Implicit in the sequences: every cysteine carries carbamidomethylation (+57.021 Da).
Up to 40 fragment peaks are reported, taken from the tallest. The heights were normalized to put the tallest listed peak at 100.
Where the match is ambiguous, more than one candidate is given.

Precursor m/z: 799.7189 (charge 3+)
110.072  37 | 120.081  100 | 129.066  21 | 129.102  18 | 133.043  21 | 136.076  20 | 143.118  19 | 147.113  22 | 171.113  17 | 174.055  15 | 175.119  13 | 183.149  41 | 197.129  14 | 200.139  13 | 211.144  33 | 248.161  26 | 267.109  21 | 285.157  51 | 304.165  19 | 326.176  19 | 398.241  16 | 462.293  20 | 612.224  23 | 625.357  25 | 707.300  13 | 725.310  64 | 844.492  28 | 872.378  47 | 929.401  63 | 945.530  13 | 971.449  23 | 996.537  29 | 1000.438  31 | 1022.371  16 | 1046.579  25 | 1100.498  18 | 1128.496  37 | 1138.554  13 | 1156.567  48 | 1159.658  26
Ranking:
- HETEDLFGAQICGTNVYTITK: 0.99
Mods: only the fixed ones
Chemical formula: C104H161N27O36S
Error: +1.3 ppm
Explained intensity: 64%
Measured neutral mass: 2396.135 Da
Stretches of unproven order: H1-E2, T3-D5, G13-V16, T18-I19
Labelled peaks: 120.081 -> imm F, 725.310 -> b6, 929.401 -> b8, 1156.567 -> y10, 872.378 -> b7, 110.072 -> imm H, 1128.496 -> b10, 1000.438 -> b9, 996.537 -> y9, 248.161 -> y2, 625.357 -> y5, 612.224 -> b5, 147.113 -> y1, 129.066 -> GA internal, 267.109 -> b2, 133.043 -> imm C(cam), 462.293 -> y4, 136.076 -> imm Y, 1100.498 -> a10, 129.102 -> y1-H2O, 1138.554 -> y10-H2O, 707.300 -> b6-H2O

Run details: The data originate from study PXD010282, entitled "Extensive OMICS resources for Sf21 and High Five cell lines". The study's record names Spodoptera frugiperda and Trichoplusia ni. Sample conditions: strain: Sf21; material: cells; extract: tryptic peptides, high pH reversed-phase prefractionated; method: MaxQuant Andromeda peak list, HCD FTMS. Protein digestion was performed with trypsin. Processing: isotope clusters collapsed and converted to charge 1; other peaks left as measured.